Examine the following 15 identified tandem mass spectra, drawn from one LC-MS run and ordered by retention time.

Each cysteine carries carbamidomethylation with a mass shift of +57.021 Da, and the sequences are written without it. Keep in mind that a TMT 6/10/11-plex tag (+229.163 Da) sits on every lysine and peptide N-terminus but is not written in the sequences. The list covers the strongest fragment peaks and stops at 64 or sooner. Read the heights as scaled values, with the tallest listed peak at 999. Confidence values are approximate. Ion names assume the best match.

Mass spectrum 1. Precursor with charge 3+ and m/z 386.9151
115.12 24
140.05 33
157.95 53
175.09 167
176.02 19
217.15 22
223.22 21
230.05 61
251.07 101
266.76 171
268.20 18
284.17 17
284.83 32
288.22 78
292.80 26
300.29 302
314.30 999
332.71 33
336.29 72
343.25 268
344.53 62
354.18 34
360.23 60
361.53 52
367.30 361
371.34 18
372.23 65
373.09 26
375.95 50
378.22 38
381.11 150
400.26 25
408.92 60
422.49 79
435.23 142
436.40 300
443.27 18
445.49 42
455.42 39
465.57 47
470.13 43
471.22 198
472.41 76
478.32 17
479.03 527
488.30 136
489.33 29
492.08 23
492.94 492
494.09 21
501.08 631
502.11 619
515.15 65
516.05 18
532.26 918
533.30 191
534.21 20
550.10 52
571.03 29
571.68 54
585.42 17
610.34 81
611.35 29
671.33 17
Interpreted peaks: 314.30 [b3^2+], 532.26 [y4], 492.94 [b6^2+], 436.40 [b5^2+], 343.25 [b1], 471.22 [b2], 533.30 [y4 isotope], 266.76 [y4^2+], 175.09 [y1], 381.11 [prec-18^3+], 435.23 [y3], 610.34 [b3-17], 288.22 [y2], 472.41 [b2 isotope], 611.35 [b3-17 isotope]
Matches:
1. LQRPFLR - confident, 99%
Modified residues: only the fixed ones
Calculated mass: 1157.7236 Da
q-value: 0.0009
Stretches of unproven order: none

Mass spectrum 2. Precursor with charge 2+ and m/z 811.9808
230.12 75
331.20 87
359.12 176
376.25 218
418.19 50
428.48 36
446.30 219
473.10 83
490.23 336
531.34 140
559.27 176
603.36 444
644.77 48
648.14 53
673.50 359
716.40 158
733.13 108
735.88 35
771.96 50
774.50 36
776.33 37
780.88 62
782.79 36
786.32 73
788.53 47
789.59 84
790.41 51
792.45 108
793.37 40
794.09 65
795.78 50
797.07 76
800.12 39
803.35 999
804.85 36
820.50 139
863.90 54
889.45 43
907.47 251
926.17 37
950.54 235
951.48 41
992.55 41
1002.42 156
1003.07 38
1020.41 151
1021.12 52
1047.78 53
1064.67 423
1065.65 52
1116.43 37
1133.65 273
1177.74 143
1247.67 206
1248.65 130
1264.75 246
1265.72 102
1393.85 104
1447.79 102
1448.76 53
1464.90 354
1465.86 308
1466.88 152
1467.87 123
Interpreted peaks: 603.36 [y3], 1064.67 [y7], 673.50 [b4], 490.23 [y2], 1133.65 [b8], 907.47 [b6], 1264.75 [y9], 950.54 [y6], 446.30 [b2], 376.25 [y1], 1247.67 [b9], 359.12 [b1], 559.27 [b3], 716.40 [y4], 1002.42 [b7-18], 1020.41 [b7], 1177.74 [y8], 531.34 [a3], 820.50 [b5], 1248.65 [b9 isotope], 792.45 [a5], 1265.72 [y9 isotope], 331.20 [a1], 1065.65 [y7 isotope], 418.19 [a2], 889.45 [b6-18], 992.55 [a7], 951.48 [y6 isotope]
Matches:
1. ESINFSILNK - confident, 99%
Modified residues: only the fixed ones
Calculated mass: 1621.9445 Da
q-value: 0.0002
Stretches of unproven order: none

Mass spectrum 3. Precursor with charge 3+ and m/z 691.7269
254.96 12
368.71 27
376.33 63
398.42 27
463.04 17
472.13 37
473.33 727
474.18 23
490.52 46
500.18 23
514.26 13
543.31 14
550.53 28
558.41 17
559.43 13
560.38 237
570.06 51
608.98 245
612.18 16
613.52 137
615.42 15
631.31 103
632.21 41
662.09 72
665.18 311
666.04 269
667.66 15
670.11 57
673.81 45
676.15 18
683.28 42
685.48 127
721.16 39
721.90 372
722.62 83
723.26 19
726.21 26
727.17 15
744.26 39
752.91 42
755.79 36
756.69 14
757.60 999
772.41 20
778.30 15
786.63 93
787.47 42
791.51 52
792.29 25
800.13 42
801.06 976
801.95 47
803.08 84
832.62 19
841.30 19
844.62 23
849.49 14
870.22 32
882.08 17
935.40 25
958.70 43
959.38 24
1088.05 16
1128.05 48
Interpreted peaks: 757.60 [b11^2+], 801.06 [b12^2+], 473.33 [y2], 721.90 [b10^2+], 665.18 [b9^2+], 608.98 [b8^2+], 560.38 [y3], 613.52 [y9-18^2+ or y4-18], 631.31 [y4], 376.33 [y1], 632.21 [y4 isotope], 474.18 [y2 isotope]
Matches:
1. CDILVQEELLASPK - confident, 99%
Modified residues: only the fixed ones
Calculated mass: 2072.1593 Da
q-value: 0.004
Stretches of unproven order: C1-E8

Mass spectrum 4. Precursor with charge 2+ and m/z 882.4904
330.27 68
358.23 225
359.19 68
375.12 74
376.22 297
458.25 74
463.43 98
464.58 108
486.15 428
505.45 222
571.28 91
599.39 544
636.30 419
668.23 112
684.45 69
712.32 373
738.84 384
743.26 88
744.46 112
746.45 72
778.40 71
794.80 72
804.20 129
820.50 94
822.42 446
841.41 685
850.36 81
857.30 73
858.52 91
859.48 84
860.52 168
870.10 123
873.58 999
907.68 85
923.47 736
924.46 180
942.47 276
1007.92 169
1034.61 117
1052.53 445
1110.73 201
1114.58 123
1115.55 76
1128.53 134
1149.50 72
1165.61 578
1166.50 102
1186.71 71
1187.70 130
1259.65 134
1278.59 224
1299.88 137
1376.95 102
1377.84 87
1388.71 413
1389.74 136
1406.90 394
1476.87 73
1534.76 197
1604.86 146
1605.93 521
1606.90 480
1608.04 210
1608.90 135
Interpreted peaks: 873.58 [prec-18^2+], 923.47 [y5], 841.41 [b5], 1165.61 [y7], 599.39 [b3], 822.42 [y4], 1052.53 [y6], 486.15 [b2], 636.30 [y3], 1388.71 [b9], 1406.90 [y9], 712.32 [b4], 376.22 [y1], 942.47 [b6], 358.23 [b1], 1278.59 [y8], 505.45 [y2], 924.46 [y5 isotope], 1128.53 [b7], 1259.65 [b8], 1166.50 [y7 isotope], 571.28 [a3], 458.25 [a2], 684.45 [a4], 330.27 [a1]
Matches:
1. QQLLETWMEK - confident, 99%
Modified residues: only the fixed ones
Calculated mass: 1762.9693 Da
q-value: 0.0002
Stretches of unproven order: none

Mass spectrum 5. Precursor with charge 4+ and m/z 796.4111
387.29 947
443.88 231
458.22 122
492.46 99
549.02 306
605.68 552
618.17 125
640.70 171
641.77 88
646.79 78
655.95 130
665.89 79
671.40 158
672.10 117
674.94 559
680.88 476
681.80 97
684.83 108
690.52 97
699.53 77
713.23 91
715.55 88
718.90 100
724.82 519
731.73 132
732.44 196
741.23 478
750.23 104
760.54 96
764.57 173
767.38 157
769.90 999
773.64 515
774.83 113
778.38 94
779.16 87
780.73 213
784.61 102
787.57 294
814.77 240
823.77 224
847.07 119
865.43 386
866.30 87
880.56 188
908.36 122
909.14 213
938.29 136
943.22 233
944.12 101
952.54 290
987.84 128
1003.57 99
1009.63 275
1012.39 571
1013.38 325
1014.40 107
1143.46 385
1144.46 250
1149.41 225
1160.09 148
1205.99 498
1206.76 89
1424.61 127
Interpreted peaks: 387.29 [b3^2+], 1012.39 [y8], 605.68 [b7^2+], 724.82 [b16^3+], 773.64 [b3 or b17^3+], 1205.99 [y21^2+], 680.88 [b15^3+], 865.43 [y7], 1143.46 [y9], 1013.38 [y8 isotope], 549.02 [b6^2+], 952.54 [b14^2+], 1144.46 [y9 isotope], 943.22 [b14-18^2+], 443.88 [b4^2+], 1149.41 [y20^2+], 823.77 [b11^2+], 1160.09 [b17^2+], 655.95 [b8^2+], 987.84 [y17^2+], 1424.61 [y12], 618.17 [y5], 458.22 [y4], 750.23 [b10^2+], 492.46 [b5^2+], 778.38 [y6], 713.23 [y12^2+], 866.30 [y7 isotope], 699.53 [b9^2+]
Matches:
1. KADLPLLTSTFLGSHMFSCCPEGR - confident, 99%
Modified residues: only the fixed ones
Calculated mass: 3181.6128 Da
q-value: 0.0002
Stretches of unproven order: K1-D3, G13-S14, P21-R24

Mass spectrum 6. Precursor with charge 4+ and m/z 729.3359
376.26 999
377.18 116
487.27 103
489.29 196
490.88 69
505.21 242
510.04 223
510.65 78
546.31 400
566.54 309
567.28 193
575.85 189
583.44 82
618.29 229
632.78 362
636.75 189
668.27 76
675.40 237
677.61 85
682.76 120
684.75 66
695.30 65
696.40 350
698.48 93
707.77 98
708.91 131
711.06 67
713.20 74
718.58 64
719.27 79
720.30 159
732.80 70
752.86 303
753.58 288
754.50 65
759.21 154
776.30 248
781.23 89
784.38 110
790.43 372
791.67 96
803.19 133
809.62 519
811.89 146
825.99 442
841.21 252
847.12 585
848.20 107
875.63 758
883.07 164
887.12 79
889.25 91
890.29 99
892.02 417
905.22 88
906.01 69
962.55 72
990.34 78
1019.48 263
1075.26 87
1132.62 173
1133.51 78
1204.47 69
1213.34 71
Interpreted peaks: 376.26 [y1], 875.63 [b14^2+], 825.99 [b13^2+], 892.02 [y14^2+], 546.31 [y3], 790.43 [b12^2+], 632.78 [y9^2+], 1019.48 [b7], 776.30 [y12^2+], 675.40 [y4], 489.29 [y2], 1132.62 [b8], 883.07 [y14-18^2+], 759.21 [b5], 811.89 [y13^2+], 377.18 [y1 isotope], 890.29 [b6], 583.44 [y8^2+], 1133.51 [b8 isotope], 990.34 [b16^2+], 668.27 [y10^2+], 1213.34 [b20^2+], 732.80 [b11^2+], 1204.47 [b20-18^2+]
Matches:
1. DPDMAMEICATDAVDDMEEGLK - confident, 99%
Modified residues: only the fixed ones
Calculated mass: 2913.3158 Da
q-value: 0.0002
Stretches of unproven order: D1-A5, M17-E18

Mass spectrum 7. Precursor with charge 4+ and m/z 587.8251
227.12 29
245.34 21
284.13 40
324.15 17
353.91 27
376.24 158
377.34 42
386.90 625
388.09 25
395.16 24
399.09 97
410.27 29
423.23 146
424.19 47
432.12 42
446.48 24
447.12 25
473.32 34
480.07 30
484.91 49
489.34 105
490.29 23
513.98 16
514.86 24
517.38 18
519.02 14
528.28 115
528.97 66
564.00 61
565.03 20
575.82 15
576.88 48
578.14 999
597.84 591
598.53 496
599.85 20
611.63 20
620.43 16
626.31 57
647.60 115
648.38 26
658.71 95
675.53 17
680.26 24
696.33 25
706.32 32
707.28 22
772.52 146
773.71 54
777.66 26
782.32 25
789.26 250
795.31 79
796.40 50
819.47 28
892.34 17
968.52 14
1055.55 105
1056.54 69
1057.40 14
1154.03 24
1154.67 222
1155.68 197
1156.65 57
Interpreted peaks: 578.14 [b7^2+], 386.90 [y4^2+], 597.84 [y8^2+], 789.26 [b11^2+], 1154.67 [b7], 1155.68 [b7 isotope], 376.24 [y1], 772.52 [y4], 528.28 [b6^2+], 647.60 [y9^2+], 489.34 [y2], 1055.55 [b6], 795.31 [b4], 1056.54 [b6 isotope], 626.31 [b8^2+], 773.71 [y4 isotope], 796.40 [b4 isotope], 484.91 [y6^2+], 377.34 [y1 isotope], 777.66 [y11^2+], 680.26 [b3], 490.29 [y2 isotope], 245.34 [y2^2+], 517.38 [b2]
Matches:
1. WTYDPYVPEPVPWLK - confident, 99%
Modified residues: only the fixed ones
Calculated mass: 2347.2658 Da
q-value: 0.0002
Stretches of unproven order: W1-T2, P5-Y6, P10-V11, P12-W13

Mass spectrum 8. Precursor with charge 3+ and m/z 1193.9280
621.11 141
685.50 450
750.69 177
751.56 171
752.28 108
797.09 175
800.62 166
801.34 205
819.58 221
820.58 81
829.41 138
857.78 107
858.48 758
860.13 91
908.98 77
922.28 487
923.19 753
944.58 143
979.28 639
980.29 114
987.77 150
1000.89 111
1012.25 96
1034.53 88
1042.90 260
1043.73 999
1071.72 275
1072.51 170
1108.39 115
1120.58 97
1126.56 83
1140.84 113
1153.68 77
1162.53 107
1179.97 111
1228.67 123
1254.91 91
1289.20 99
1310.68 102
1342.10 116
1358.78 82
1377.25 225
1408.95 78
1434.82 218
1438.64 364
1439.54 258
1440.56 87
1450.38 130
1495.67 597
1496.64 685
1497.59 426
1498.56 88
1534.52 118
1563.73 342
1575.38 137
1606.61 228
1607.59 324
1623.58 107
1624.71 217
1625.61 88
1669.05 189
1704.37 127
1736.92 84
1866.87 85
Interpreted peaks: 1496.64 [y12 isotope], 979.28 [b13^2+], 1495.67 [y12], 922.28 [b12^2+], 685.50 [b8^2+], 1438.64 [y11], 1071.72 [b15^2+], 1439.54 [y11 isotope], 819.58 [b3], 800.62 [b10^2+], 944.58 [y7], 621.11 [b7^2+], 829.41 [y6], 1623.58 [y13], 1120.58 [b16^2+], 860.13 [y14-18^2+], 1736.92 [y14], 820.58 [b3 isotope]
Matches:
1. MTKPPVQEMVDELQGPFSYDFSYWAR - confident, 99%
Modified residues: only the fixed ones
Calculated mass: 3578.7620 Da
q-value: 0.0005
Stretches of unproven order: M1-K3, P4-Q7, M9-V10, D11-E12, F17-Y19, F21-R26

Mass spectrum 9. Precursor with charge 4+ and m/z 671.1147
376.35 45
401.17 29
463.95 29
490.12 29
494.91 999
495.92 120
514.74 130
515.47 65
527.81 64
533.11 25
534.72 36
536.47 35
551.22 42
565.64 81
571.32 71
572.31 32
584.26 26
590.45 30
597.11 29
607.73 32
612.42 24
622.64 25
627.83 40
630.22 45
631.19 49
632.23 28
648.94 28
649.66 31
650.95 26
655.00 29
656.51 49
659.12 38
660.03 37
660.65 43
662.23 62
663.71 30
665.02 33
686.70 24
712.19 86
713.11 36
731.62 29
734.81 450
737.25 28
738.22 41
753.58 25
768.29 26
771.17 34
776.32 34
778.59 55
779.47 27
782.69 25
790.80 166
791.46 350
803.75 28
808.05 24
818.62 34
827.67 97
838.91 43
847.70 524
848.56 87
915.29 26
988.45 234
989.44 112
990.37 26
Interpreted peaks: 494.91 [y8^2+], 847.70 [b14^2+], 734.81 [b12^2+], 791.46 [b13^2+], 988.45 [y8], 514.74 [b8^2+], 989.44 [y8 isotope], 827.67 [y14^2+]
Matches:
1. ADTNLGNILLNVLIPPNM[+15.9949]PCTR - fairly confident, 90%
Modified residues: oxidation on M18
Calculated mass: 2680.4243 Da
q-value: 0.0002
Stretches of unproven order: A1-I8, L9-V12, P15-R22

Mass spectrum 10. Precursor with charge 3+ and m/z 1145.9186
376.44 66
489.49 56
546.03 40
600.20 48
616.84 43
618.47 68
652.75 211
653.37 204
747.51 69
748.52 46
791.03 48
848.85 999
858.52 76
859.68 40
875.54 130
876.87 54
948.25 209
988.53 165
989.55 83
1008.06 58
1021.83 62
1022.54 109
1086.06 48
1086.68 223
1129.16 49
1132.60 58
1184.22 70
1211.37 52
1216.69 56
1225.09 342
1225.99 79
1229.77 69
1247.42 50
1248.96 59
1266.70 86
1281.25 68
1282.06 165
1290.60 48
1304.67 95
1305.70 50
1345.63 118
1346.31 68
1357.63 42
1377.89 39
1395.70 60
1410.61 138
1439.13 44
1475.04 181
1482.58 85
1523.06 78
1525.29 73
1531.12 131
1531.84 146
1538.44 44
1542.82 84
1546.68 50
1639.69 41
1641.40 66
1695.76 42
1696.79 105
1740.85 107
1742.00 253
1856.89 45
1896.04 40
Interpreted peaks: 848.85 [b12^2+], 652.75 [b9^2+], 948.25 [b14^2+], 988.53 [y6], 1531.12 [b23^2+], 875.54 [y5], 1345.63 [b20^2+], 1740.85 [y12], 1304.67 [b9], 989.55 [y6 isotope], 858.52 [y5-17], 747.51 [y4], 618.47 [y3], 1281.25 [b19^2+], 376.44 [y1], 1021.83 [b15^2+], 1305.70 [b9 isotope], 1086.06 [b16^2+], 791.03 [b11^2+], 1695.76 [b12], 859.68 [y5-17 isotope], 546.03 [b7^2+]
Matches:
1. DESYRPIVDYIDAQFENYLQEELK - confident, 99%
Modified residues: only the fixed ones
Calculated mass: 3434.7288 Da
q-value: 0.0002
Stretches of unproven order: D1-I7, V8-D9, Y10-I11, A13-Q14, N17-Y18, E22-L23

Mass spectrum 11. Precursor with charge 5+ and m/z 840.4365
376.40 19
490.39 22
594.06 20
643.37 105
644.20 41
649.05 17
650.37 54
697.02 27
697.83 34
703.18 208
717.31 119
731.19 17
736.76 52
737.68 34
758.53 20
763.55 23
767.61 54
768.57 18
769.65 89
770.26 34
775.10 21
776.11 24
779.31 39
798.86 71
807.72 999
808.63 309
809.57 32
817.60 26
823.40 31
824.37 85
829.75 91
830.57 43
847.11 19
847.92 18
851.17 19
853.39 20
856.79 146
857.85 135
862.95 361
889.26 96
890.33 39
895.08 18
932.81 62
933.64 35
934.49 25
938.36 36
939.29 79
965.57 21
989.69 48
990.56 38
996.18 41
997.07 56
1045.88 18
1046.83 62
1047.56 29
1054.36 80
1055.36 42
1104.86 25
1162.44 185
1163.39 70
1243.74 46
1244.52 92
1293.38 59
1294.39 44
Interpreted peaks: 807.72 [y12^2+], 1162.44 [b18^2+], 717.31 [b10^2+], 643.37 [b9^2+], 889.26 [b13^2+], 824.37 [b12^2+], 1054.36 [b16^2+], 1046.83 [y16^2+], 1293.38 [b20^2+], 767.61 [b11^2+], 650.37 [y3], 989.69 [b15^2+], 1243.74 [b19^2+], 779.31 [y4], 1104.86 [b17^2+], 490.39 [y2], 965.57 [y6]
Matches:
1. ISPVIYHFVFTNESNETDYVPLPIIDSVECNK - confident, 99%
Modified residues: only the fixed ones
Calculated mass: 4197.1386 Da
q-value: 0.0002
Stretches of unproven order: I1-V9, S14-N15, P21-D26, S27-V28, N31-K32

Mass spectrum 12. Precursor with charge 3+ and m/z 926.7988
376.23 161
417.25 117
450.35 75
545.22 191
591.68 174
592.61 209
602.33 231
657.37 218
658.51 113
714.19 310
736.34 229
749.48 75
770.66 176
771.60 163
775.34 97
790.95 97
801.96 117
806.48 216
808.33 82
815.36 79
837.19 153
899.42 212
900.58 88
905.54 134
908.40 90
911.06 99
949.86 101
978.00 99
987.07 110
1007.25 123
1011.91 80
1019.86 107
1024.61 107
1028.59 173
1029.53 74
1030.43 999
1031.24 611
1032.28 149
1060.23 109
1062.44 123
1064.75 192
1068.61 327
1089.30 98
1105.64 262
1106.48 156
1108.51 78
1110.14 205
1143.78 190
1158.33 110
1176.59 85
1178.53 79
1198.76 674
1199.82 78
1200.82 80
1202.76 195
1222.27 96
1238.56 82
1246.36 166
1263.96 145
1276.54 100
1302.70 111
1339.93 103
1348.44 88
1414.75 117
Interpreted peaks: 1198.76 [b10], 1105.64 [y10], 602.33 [y5], 736.34 [b13^2+], 806.48 [y7], 899.42 [b7], 545.22 [y4], 1028.59 [b8], 1246.36 [b23^2+], 1106.48 [y10 isotope], 801.96 [b14^2+], 417.25 [y3], 1414.75 [b12], 1302.70 [b24^2+], 987.07 [b18^2+], 978.00 [b18-18^2+], 1089.30 [b20^2+], 790.95 [y15^2+], 900.58 [b7 isotope], 1176.59 [y11], 1199.82 [b10 isotope], 1108.51 [b21-18^2+], 749.48 [y6], 450.35 [b7^2+], 1029.53 [b8 isotope]
Matches:
1. EGAGELLEGISEGMAGLEGFGQELR - fairly confident, 90%
Modified residues: only the fixed ones
Calculated mass: 2777.3745 Da
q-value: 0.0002
Stretches of unproven order: E1-L7, G9-I10, S11-E12, G16-E18

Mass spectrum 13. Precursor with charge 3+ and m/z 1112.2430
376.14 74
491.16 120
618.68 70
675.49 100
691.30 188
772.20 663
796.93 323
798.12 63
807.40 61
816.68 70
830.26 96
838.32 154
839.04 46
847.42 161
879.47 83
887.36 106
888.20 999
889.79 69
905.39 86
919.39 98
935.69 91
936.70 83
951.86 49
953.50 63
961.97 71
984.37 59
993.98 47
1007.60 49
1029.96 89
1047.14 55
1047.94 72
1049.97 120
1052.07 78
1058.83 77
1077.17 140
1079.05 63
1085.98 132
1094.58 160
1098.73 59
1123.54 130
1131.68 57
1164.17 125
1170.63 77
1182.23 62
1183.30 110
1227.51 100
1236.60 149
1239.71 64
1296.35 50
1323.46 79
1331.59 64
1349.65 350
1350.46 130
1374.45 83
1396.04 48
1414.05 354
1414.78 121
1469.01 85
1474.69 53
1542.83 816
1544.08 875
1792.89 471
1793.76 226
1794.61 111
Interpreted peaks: 888.20 [b15-18^2+], 1542.83 [y11], 772.20 [y11^2+], 1792.89 [b15], 1414.05 [b24-18^2+], 1349.65 [b11], 796.93 [b13^2+], 1793.76 [b15 isotope], 691.30 [y4], 847.42 [b14^2+], 838.32 [b14-18^2+], 1236.60 [b10], 1123.54 [b9], 1350.46 [b11 isotope], 1414.78 [y23-18^2+], 1049.97 [y16^2+], 491.16 [y2], 887.36 [b7-18], 675.49 [b11^2+ or b5], 919.39 [y6], 905.39 [b7], 376.14 [y1], 1331.59 [b11-18], 1131.68 [y8]
Matches:
1. DSGGETESMLLNETVPQWVIDITVDK - fairly confident, 90%
Modified residues: only the fixed ones
Calculated mass: 3333.7056 Da
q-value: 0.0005
Stretches of unproven order: D1-E7, S8-M9, N12-E13, P16-W18, V19-I20, D21-I22, T23-V24

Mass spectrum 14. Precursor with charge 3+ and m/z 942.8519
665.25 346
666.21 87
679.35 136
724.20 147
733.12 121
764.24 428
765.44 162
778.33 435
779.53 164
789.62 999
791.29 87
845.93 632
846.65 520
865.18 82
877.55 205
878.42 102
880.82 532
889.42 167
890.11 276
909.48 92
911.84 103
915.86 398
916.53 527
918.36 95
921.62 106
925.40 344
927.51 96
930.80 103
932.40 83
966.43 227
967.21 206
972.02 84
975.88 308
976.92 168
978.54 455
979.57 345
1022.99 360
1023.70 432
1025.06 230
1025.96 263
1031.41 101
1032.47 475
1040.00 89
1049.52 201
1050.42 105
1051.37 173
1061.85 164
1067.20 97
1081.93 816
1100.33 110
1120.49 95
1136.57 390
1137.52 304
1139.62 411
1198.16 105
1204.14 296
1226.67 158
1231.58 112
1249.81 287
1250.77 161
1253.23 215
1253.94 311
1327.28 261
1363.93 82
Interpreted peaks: 789.62 [y14^2+ or b12^2+], 1081.93 [b18^2+], 845.93 [y15^2+ or b13^2+], 1032.47 [b17^2+ or y9-17], 978.54 [y8], 778.33 [b5], 764.24 [y6], 1139.62 [b19^2+], 1136.57 [y10 or b8], 665.25 [y5], 979.57 [y8 isotope], 925.40 [b15^2+], 975.88 [b16^2+], 1249.81 [b9 or y11], 1025.06 [y18^2+], 1253.23 [b21^2+], 877.55 [y7], 1049.52 [y9], 889.42 [b14^2+], 779.53 [b5 isotope], 765.44 [y6 isotope], 679.35 [b4], 733.12 [b11^2+], 1231.58 [b9-18 or y11-18], 1050.42 [y9 isotope], 878.42 [y7 isotope], 666.21 [y5 isotope]
Matches:
1. AQHIVPCTISQLLSATLVDEVFR - confident, 99%
Modified residues: only the fixed ones
Calculated mass: 2825.5312 Da
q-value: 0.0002
Stretches of unproven order: A1-I4, P6-Q11, L12-S14, E20-V21, F22-R23

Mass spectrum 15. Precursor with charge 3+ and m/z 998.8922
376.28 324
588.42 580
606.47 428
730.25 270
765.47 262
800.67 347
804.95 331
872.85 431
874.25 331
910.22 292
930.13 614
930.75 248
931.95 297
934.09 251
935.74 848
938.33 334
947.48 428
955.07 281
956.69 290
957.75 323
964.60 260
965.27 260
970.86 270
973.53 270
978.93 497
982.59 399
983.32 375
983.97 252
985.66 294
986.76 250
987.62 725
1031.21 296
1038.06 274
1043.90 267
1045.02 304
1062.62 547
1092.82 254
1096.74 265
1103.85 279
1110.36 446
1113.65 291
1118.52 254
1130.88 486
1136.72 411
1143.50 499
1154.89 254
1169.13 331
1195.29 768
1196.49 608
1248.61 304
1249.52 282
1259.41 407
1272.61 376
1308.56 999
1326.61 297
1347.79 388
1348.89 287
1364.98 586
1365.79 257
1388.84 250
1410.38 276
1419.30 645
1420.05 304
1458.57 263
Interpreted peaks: 1195.29 [y18^2+], 588.42 [y6^2+ or b3-18], 1062.62 [y5], 606.47 [b3], 1347.79 [y8], 874.25 [y12^2+], 376.28 [y1], 1248.61 [b9], 1326.61 [y20^2+], 1348.89 [y8 isotope], 1249.52 [b9 isotope], 1118.52 [b8-17], 1388.84 [b11-18], 930.75 [y13^2+]
Matches:
1. NFDSLESLISAIQGDIEEAKK - confident, 99%
Modified residues: only the fixed ones
Calculated mass: 2993.6530 Da
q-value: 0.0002
Stretches of unproven order: F2-D3, S4-L8, S10-Q13, G14-I16, E17-K20

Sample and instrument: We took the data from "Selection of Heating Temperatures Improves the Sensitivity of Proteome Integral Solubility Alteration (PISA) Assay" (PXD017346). The sample under study is from Homo sapiens. The sample: material: cell line lysate. The protease here was trypsin. The instrument in this experiment was Orbitrap Fusion; ions were fragmented by CID. MS2 resolution: low (0.5 m/z tolerance).